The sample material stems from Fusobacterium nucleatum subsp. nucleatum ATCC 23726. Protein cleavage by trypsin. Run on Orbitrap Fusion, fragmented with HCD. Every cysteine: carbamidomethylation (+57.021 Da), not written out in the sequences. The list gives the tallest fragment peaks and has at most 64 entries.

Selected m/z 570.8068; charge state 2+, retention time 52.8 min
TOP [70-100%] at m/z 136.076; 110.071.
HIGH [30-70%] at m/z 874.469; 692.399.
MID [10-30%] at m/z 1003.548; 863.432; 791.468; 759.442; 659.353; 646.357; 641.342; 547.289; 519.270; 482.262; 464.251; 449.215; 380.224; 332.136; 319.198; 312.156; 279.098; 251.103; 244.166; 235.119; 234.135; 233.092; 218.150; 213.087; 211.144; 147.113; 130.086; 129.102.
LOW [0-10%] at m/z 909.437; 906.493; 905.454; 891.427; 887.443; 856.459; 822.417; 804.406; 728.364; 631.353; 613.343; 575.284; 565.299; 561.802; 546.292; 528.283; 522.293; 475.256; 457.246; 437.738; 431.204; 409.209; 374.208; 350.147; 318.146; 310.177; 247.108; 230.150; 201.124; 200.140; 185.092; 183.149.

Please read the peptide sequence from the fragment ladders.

The precursor has m/z 570.8068 and charge 2+, which gives a neutral mass of 1139.599 Da.

y series, read from the C-terminus, starting from water plus a proton (19.018):
y1 147.113: +128.095 = K
y2 218.150: +71.037 = A
y3 319.198: +101.048 = T
y4 482.262: +163.064 = Y
y6 692.399: +210.137 = possibly L/I + P (order not shown)
y7 791.468: +99.069 = V
y8 906.493: +115.025 = D
y9 1003.548: +97.055 = P
Remainder from the last y ion to MH+: 137.06 = H

b series, read from the N-terminus, beginning at a proton (1.007):
b2 235.119: +234.112 = possibly A + Y, or F + S, or H + P (order not shown)
b3 350.147: +115.028 = D
b4 449.215: +99.068 = V
b6 659.353: +210.138 = possibly L/I + P (order not shown)
b7 822.417: +163.064 = Y
What remains between the final b ion and the whole peptide (MH+, less water)? 300.18 = an unassigned stretch

Putting the steps together: HPDV[210.138]YTAK. This is not a full sequence.

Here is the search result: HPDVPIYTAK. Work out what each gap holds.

210.138 = PI (calculated 210.137)
Whole peptide: calculated 1139.598 Da, measured 1139.599.

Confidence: 99%
What each peak is:
  110.071 H immonium
  129.102 y1-H2O
  130.086 y1-NH3
  136.076 Y immonium
  147.113 y1
  183.149 internal PI-CO
  185.092 internal PD-CO
  200.140 y2-H2O
  201.124 y2-NH3
  211.144 internal PI
  213.087 internal PD
  218.150 y2
  235.119 b2
  312.156 internal PDV
  319.198 y3
  332.136 b3-H2O
  350.147 b3
  374.208 internal PIY
  409.209 internal PDVP
  431.204 b4-H2O
  449.215 b4
  464.251 y4-H2O
  475.256 internal PIYT
  482.262 y4
  522.293 internal PDVPI
  546.292 internal PIYTA
  561.802 parent-H2O 2+
  641.342 b6-H2O
  659.353 b6
  692.399 y6
  791.468 y7
  804.406 b7-H2O
  822.417 b7
  905.454 b8-H2O
  906.493 y8
  1003.548 y9